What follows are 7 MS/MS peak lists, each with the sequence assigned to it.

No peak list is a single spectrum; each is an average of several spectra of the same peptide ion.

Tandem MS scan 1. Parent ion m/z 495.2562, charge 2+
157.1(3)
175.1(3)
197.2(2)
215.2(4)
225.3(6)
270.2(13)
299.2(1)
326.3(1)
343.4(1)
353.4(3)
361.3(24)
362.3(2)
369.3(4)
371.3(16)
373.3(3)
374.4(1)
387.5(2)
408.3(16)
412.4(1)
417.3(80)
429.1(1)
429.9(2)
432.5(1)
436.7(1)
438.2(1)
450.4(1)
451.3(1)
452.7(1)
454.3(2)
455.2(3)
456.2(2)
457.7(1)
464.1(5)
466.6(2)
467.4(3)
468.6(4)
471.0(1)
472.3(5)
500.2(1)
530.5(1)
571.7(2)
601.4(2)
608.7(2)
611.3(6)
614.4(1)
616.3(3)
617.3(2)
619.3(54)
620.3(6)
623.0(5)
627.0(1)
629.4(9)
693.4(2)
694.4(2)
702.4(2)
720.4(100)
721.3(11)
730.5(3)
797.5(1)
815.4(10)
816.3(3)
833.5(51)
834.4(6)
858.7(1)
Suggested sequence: GVITEEWR
Est. probability: 0.99
Bond coverage: 5 of 7; Species: Escherichia coli
Fragment annotation:
- y1, 175.1
- b3, 270.2
- b4-H2O, 353.4
- y2, 361.3
- y2 13C, 362.3
- b4, 371.3
- y6-H2O²⁺, 408.3
- y6²⁺, 417.3
- b6-H2O, 611.3
- y4, 619.3
- y4 13C, 620.3
- b6, 629.4
- y5-H2O, 702.4
- y5, 720.4
- y5 13C, 721.3
- b7, 815.4
- b7 13C, 816.3
- y6, 833.5
- y6 13C, 834.4

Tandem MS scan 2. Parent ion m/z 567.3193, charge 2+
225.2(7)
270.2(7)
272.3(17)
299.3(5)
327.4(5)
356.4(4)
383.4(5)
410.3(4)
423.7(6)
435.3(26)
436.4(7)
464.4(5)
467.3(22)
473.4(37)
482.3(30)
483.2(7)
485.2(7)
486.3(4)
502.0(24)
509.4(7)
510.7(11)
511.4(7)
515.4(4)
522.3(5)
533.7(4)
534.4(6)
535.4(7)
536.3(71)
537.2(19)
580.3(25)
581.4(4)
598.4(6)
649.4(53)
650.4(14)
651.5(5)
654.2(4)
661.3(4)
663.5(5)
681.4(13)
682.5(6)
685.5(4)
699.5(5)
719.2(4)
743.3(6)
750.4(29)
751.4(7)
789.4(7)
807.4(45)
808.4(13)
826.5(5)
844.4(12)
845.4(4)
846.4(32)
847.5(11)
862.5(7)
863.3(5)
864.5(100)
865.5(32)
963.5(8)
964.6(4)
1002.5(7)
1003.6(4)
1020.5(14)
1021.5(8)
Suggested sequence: IGVGGTITYPR
Est. probability: 0.99
Bond coverage: 9 of 10; Species: Escherichia coli
Fragment annotation:
- b3, 270.2
- y2, 272.3
- a4, 299.3
- y3, 435.3
- y3 13C, 436.4
- b6-H2O, 467.3
- y9-H2O²⁺, 473.4
- y9²⁺, 482.3
- b6, 485.2
- y10-H2O²⁺, 502.0
- y10²⁺, 510.7
- y4, 536.3
- y4 13C, 537.2
- b7-H2O, 580.3
- b7-H2O 13C, 581.4
- b7, 598.4
- y5, 649.4
- y5 13C, 650.4
- b8-H2O, 681.4
- b8-H2O 13C, 682.5
- b8, 699.5
- y6, 750.4
- y6 13C, 751.4
- y7-H2O, 789.4
- y7, 807.4
- y7 13C, 808.4
- b9-H2O, 844.4
- b9-H2O 13C, 845.4
- b9, 862.5
- y8, 864.5
- y8 13C, 865.5
- y9, 963.5
- y9 13C, 964.6
- y10-H2O, 1002.5
- y10, 1020.5
- y10 13C, 1021.5

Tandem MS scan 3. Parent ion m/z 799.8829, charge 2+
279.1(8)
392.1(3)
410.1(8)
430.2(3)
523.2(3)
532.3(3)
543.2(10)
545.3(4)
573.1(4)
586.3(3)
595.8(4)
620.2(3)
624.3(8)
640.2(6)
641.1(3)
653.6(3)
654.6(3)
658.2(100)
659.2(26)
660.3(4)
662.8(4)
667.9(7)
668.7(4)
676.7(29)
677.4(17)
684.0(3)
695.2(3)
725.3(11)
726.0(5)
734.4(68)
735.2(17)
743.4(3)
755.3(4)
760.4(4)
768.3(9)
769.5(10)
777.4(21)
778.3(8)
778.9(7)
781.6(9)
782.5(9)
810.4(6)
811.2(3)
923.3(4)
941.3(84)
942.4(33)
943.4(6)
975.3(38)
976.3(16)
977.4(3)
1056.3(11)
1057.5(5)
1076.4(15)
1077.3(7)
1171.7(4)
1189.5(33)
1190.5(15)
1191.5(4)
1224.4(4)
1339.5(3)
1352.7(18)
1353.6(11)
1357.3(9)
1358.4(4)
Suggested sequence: LKDGEDPGYTLYDL
Est. probability: 0.99
Bond coverage: 9 of 13
Fragment annotation:
- y3-H2O, 392.1
- y3, 410.1
- y4, 523.2
- b5, 543.2
- y5, 624.3
- b6-H2O, 640.2
- b6, 658.2
- b6 13C, 659.2
- b12²⁺, 676.7
- b13²⁺ or y13-H2O²⁺, 734.4
- y13²⁺, 743.4
- b7, 755.3
- y8-H2O, 923.3
- y8, 941.3
- y8 13C, 942.4
- b9, 975.3
- b9 13C, 976.3
- y9, 1056.3
- y9 13C, 1057.5
- b10, 1076.4
- b10 13C, 1077.3
- b11, 1189.5
- b11 13C, 1190.5
- y11-H2O, 1224.4
- y12-H2O, 1339.5
- b12, 1352.7
- b12 13C, 1353.6
- y12, 1357.3
- y12 13C, 1358.4

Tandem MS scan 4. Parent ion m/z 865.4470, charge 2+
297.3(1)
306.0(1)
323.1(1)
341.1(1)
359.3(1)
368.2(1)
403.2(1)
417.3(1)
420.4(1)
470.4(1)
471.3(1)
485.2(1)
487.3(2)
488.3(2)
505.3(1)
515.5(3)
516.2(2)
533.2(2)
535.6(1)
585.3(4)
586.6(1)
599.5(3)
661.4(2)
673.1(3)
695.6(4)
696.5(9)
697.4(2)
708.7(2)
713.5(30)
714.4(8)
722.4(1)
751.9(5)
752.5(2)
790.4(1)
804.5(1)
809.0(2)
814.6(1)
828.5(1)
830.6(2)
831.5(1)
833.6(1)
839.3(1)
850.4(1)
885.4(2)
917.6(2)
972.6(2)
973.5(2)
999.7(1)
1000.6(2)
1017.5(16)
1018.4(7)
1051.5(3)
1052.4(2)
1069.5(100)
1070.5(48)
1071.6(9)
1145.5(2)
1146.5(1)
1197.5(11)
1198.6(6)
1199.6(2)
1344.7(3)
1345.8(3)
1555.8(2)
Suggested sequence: LNSAFKPSGDQPEAIR
Est. probability: 0.99
Bond coverage: 10 of 15; Species: Escherichia coli
Fragment annotation:
- y4, 488.3
- b5-NH3, 516.2
- b5, 533.2
- y5, 585.3
- y11²⁺, 599.5
- y12²⁺, 673.1
- y6-NH3, 696.5
- y6-NH3 13C, 697.4
- y6, 713.5
- y6 13C, 714.4
- y14²⁺, 751.9
- y15²⁺, 809.0
- y9, 972.6
- b10, 1017.5
- b10 13C, 1018.4
- y10-H2O, 1051.5
- y10, 1069.5
- y10 13C, 1070.5
- b11, 1145.5
- b11 13C, 1146.5
- y11, 1197.5
- y11 13C, 1198.6
- y12, 1344.7
- y12 13C, 1345.8
- b15, 1555.8

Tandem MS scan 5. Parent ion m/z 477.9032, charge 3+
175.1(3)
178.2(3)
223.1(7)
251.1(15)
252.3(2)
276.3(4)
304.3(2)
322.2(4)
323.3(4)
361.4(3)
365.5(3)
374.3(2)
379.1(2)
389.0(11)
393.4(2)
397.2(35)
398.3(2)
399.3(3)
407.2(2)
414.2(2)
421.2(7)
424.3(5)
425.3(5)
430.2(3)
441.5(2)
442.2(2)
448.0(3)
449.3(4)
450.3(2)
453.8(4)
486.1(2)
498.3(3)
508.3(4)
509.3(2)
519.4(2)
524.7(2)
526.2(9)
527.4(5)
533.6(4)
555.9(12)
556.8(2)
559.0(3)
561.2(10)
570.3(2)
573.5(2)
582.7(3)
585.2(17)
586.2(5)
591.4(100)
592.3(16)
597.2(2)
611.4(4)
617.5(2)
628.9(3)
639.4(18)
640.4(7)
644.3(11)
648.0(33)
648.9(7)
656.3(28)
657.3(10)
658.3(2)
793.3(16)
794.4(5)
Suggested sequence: HLAGFIHAC(cam)YSR
Est. probability: 0.99
Bond coverage: 9 of 11; Species: Escherichia coli
Fragment annotation:
- y1, 175.1
- a2, 223.1
- b2, 251.1
- b3, 322.2
- b4, 379.1
- y6²⁺, 397.2
- y3-H2O, 407.2
- y7²⁺, 453.8
- b5, 526.2
- y9²⁺, 555.9
- y4, 585.2
- y4 13C, 586.2
- y10²⁺, 591.4
- b6, 639.4
- b6 13C, 640.4
- y11²⁺, 648.0
- y5, 656.3
- y5 13C, 657.3
- y6, 793.3
- y6 13C, 794.4

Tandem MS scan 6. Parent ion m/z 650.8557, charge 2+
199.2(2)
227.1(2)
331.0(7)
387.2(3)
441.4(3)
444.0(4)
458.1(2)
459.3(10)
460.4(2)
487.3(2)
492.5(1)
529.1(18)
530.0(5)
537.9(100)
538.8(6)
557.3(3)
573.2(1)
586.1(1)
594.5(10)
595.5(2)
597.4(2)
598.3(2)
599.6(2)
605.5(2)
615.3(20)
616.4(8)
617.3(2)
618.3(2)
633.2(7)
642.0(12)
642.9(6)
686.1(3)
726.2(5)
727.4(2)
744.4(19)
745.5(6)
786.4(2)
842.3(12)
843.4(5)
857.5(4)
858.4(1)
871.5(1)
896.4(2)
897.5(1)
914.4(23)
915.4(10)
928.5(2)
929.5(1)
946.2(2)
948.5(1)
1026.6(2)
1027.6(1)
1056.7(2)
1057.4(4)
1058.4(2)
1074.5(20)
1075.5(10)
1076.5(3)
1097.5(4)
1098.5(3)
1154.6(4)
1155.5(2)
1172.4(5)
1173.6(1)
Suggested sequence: LIC(cam)GIERPSAGK
Est. probability: 0.99
Bond coverage: 9 of 11; Species: Escherichia coli
Fragment annotation:
- a2, 199.2
- b3, 387.2
- b4, 444.0
- y5, 459.3
- y5 13C, 460.4
- a5 or y10-H2O²⁺, 529.1
- y10²⁺, 537.9
- b5, 557.3
- y11²⁺, 594.5
- y6, 615.3
- y6 13C, 616.4
- p-H2O²⁺, 642.0
- y7-H2O, 726.2
- y7, 744.4
- y7 13C, 745.5
- b7, 842.3
- b7 13C, 843.4
- y8, 857.5
- y8 13C, 858.4
- y9, 914.4
- y9 13C, 915.4
- y10-NH3, 1057.4
- y10-NH3 13C, 1058.4
- y10, 1074.5
- y10 13C, 1075.5
- b10, 1097.5
- b10 13C, 1098.5
- b11, 1154.6
- b11 13C, 1155.5

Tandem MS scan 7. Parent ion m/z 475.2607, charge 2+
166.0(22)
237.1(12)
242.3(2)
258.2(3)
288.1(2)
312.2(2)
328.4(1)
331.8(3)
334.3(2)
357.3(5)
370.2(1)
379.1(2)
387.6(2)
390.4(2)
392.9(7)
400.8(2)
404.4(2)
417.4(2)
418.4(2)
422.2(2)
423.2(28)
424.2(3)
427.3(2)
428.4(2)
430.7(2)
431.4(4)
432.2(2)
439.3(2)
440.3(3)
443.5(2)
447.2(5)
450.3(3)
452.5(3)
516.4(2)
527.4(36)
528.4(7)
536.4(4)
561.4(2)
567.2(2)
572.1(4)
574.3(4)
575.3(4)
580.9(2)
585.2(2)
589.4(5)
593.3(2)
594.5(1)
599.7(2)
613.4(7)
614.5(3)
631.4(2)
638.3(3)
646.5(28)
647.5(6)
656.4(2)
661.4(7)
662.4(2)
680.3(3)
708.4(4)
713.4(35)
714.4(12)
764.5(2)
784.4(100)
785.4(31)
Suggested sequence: KLDGLWAF
Est. probability: 0.99
Bond coverage: 6 of 7; Species: Escherichia coli
Fragment annotation:
- y1, 166.0
- y2, 237.1
- b3, 357.3
- y3, 423.2
- y3 13C, 424.2
- b5, 527.4
- b5 13C, 528.4
- y4, 536.4
- y5, 593.3
- y6, 708.4
- b6, 713.4
- b6 13C, 714.4
- b7, 784.4
- b7 13C, 785.4

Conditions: Biological source: Escherichia coli. Fragmentation method: CID. The fragment scans are low resolution (about ±0.5 m/z).